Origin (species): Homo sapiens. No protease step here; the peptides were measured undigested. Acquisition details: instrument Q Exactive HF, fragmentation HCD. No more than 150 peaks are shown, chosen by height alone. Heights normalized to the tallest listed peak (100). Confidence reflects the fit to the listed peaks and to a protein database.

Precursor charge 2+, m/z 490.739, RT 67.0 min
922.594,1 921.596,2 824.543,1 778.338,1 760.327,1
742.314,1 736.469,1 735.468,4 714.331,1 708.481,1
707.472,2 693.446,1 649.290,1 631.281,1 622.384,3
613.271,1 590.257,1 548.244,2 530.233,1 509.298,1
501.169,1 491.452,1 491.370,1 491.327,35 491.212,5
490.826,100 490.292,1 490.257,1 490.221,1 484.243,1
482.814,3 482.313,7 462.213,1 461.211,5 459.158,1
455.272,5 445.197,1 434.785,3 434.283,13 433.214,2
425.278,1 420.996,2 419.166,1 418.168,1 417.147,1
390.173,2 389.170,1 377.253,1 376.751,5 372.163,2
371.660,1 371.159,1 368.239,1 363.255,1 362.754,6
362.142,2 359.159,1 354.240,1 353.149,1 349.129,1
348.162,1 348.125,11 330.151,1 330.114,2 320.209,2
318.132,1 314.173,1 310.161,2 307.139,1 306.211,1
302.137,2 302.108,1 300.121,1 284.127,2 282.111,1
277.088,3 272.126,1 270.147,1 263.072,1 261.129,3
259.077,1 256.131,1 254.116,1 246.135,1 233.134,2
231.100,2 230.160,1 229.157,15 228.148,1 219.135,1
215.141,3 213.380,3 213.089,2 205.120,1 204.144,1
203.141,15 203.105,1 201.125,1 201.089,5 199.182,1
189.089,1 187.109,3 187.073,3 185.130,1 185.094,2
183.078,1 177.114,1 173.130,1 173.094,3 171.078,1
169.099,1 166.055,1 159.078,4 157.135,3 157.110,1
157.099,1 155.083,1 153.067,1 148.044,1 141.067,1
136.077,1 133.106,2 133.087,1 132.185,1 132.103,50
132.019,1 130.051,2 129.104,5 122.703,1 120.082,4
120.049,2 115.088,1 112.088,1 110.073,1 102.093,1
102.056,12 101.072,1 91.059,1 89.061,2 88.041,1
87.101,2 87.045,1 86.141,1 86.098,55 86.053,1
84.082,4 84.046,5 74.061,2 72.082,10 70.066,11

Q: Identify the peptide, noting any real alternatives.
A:
- AEM[+15.9949]LSTEAL [confident]

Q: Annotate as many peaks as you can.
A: 74.06 = imm(T), 84.05 = imm(E-18), 86.10 = imm(L/I), 87.10 = imm(L/I) M+1, 102.06 = imm(E), 132.10 = y1, 133.11 = y1 M+1, 171.08 = int(ST-18), 173.09 = a2, 173.13 = int(LS-28), 183.08 = b2-18, 185.13 = y2-18, 189.09 = int(ST), 201.09 = b2, 201.13 = int(LS), 203.11 = int(TE-28), 203.14 = y2, 204.14 = y2 M+1, 213.09 = int(TE-18), 231.10 = int(TE), 233.13 = int(M[+15.9949]L-28), 259.08 = int(EM[+15.9949]-18), 261.13 = int(M[+15.9949]L), 277.09 = int(EM[+15.9949]), 284.13 = b3-64, 300.12 = int(STE-18), 302.14 = int(TEA), 314.17 = y3-18, 318.13 = int(STE), 330.11 = b3-18, 330.15 = int(M[+15.9949]LS-18), 348.13 = b3, 348.16 = int(M[+15.9949]LS), 349.13 = b3 M+1, 372.16 = int(EM[+15.9949]L-18), 389.17 = int(STEA), 390.17 = int(EM[+15.9949]L), 433.21 = a4, 461.21 = b4, 462.21 = b4 M+1, 484.24 = b5-64, 530.23 = b5-18, 548.24 = b5, 631.28 = b6-18, 649.29 = b6, 714.33 = b7-64, 760.33 = b7-18, 778.34 = b7

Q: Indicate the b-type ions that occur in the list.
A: b2, b3, b4, b5, b6 and b7.

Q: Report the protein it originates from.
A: RNA polymerase II-associated protein 1 (RPAP1, Q9BWH6), residues 667 to 675.